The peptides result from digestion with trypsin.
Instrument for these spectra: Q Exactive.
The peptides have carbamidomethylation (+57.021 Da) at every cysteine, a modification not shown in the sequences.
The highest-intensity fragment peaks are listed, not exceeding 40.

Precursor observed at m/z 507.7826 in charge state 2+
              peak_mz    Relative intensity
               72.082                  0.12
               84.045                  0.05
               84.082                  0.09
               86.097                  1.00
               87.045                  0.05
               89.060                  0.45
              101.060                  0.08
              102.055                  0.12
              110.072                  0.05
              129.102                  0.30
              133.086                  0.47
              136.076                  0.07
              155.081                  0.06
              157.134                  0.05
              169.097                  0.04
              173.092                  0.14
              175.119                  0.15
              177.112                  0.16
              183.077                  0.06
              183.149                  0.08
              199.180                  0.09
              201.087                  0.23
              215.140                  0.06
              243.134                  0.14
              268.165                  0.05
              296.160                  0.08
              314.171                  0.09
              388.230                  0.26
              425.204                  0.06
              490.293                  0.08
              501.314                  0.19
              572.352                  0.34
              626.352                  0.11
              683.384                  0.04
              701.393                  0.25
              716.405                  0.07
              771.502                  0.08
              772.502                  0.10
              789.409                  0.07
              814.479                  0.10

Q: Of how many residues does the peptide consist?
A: Residue count: 10.

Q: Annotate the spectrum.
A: y1+ 175.119 | y4+ 388.230 | y5+ 501.314 | y6+ 572.352 | y7+ 701.393 | y8+ 814.479 | b2+ 201.087 | b3+ 314.171 | y7-H2O+ 683.384 | b2-H2O+ 183.077 | b3-H2O+ 296.160 | b4-H2O+ 425.204 | a1+ 102.055 | a2+ 173.092 | int(LE-CO) 215.140 | int(LE) 243.134 | Imm-V 72.082 | Imm-E-H2O 84.045 | Imm-L/I 86.097

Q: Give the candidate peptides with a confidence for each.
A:
1. EALEALGGVR (99%)